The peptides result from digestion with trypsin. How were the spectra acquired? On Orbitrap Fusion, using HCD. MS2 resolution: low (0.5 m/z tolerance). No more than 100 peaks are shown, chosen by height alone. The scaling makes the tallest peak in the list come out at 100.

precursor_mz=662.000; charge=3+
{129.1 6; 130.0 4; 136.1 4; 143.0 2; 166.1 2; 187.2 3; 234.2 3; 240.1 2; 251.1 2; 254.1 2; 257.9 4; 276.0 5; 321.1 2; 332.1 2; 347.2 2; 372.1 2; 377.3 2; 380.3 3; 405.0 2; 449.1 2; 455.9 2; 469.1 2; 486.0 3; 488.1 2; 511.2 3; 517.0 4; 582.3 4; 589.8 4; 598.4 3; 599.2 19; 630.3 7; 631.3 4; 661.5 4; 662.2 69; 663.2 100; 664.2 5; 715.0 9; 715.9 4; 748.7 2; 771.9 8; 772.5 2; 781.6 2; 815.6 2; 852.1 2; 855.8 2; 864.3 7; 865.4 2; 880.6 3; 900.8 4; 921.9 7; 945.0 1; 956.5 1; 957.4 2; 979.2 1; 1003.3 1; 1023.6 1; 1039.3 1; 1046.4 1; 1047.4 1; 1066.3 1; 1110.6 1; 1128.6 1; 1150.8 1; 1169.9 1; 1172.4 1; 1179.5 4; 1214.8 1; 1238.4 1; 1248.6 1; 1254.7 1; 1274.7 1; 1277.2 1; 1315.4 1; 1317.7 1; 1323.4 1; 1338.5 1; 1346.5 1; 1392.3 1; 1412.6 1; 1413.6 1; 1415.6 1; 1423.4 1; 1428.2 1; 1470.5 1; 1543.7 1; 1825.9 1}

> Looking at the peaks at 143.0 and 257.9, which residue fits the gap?
That is a gap of 114.9, so it matches aspartate (D) (residue mass 115.0).

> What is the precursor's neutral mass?
M = (m/z − 1.00728) × 3 = 1982.978 Da.

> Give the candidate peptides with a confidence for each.
AADGQLSSQSESLGPQRPR, 99%

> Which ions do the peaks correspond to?
143.0 (b2), 240.1 (b3-H2O), 254.1 (y2-H2O), 257.9 (b3), 455.9 (y8++), 511.2 (y9-H2O++), 715.0 (y13++ or b15++), 771.9 (y14++), 864.3 (y16++), 921.9 (y17++), 957.4 (y18++), 1254.7 (y11), 1274.7 (b13)

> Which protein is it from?
WD repeat-containing protein 44 (wdr44.S, A0A974H5Y7), residues 330 to 348.